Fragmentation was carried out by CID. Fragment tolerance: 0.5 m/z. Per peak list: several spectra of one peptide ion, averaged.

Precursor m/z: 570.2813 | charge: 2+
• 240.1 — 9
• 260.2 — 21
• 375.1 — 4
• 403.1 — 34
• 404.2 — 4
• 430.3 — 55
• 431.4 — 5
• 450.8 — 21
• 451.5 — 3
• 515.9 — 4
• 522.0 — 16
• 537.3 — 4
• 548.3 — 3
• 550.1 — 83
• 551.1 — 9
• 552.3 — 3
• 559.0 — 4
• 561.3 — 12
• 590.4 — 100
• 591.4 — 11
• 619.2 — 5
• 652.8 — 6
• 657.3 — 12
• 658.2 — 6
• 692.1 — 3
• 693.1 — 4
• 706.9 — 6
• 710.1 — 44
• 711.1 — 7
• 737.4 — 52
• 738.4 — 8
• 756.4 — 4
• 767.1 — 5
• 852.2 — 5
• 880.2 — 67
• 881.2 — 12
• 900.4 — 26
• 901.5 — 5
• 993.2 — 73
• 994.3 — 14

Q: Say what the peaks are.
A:
y2 +LK: 260.2
y4 +GI: 430.3
y5 +C[Carbamidomethyl]: 590.4
y6 +F: 737.4
y7 +Y: 900.4
y7++: 450.8
b2 +Q[Gln->pyro-Glu]Q: 240.1
b3 +Y: 403.1
b4 +F: 550.1
b5 +C[Carbamidomethyl]: 710.1
b6 +G: 767.1
b7 +I: 880.2
b8 +L: 993.2
b5-H2O: 692.1
b5-NH3: 693.1
a3: 375.1
precursor-H2O++: 561.3
b3 isotope: 404.2
y4 isotope: 431.4
b4 isotope: 551.1
y5 isotope: 591.4
b5 isotope: 711.1
y6 isotope: 738.4
b7 isotope: 881.2
y7 isotope: 901.5
b8 isotope: 994.3

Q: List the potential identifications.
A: {"Q[Gln->pyro-Glu]QYFC[Carbamidomethyl]GILK": "very strong"}

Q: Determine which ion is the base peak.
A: m/z 590.4 is due to y5, that is, the last 5 residues (CGILK), charge 1+.